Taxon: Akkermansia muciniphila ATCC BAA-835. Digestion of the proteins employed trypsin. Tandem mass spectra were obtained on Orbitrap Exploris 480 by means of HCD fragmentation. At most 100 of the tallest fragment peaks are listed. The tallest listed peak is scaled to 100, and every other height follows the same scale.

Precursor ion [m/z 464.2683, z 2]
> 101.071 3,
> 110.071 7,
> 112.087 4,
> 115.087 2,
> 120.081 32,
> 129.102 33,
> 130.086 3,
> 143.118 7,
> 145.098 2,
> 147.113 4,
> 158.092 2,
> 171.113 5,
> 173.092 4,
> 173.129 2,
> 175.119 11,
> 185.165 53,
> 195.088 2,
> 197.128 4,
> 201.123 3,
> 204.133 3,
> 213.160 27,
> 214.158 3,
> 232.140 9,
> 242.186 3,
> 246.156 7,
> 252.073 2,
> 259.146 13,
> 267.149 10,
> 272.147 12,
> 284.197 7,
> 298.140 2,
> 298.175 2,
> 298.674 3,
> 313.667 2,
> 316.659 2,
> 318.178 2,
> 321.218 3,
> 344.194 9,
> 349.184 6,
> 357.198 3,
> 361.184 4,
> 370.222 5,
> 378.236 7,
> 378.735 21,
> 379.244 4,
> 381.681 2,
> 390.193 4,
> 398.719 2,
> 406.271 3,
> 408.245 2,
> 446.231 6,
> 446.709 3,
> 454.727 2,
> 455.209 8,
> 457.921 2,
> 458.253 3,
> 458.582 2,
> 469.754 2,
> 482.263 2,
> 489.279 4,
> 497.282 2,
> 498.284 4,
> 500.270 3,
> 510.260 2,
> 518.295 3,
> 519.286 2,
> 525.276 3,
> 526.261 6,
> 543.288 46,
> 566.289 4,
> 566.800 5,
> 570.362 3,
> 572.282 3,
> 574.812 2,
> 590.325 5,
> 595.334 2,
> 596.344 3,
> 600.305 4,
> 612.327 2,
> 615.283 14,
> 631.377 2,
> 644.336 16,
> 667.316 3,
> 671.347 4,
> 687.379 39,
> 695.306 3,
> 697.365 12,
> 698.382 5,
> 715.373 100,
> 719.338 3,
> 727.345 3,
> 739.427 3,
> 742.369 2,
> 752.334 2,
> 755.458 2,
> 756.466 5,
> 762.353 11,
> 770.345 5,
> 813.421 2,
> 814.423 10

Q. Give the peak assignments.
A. 715.373 is y7, 185.165 is a2, 543.288 is y5, 213.160 is b2, 644.336 is y6, 697.365 is y7-H2O, 272.147 is y5++, 175.119 is y1, 246.156 is y2, 284.197 is b3, 143.118 is internal VA-CO, 349.184 is y7-H2O++, 446.231 is y4, 526.261 is y5-NH3, 171.113 is internal VA, 112.087 is immonium R-NH3, 173.092 is internal AT, 525.276 is y5-H2O, 145.098 is internal AT-CO, 158.092 is y1-NH3, 298.140 is internal PAE, 313.667 is y6-H2O++, 398.719 is y8-H2O++

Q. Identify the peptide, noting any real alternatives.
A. LVATPAEAR
Confidence: 99%

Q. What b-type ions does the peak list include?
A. b2 and b3.

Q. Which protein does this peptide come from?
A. LUD domain-containing protein (Amuc_1287, B2URM7), residues 139 to 147.

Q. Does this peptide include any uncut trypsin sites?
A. No missed cleavages.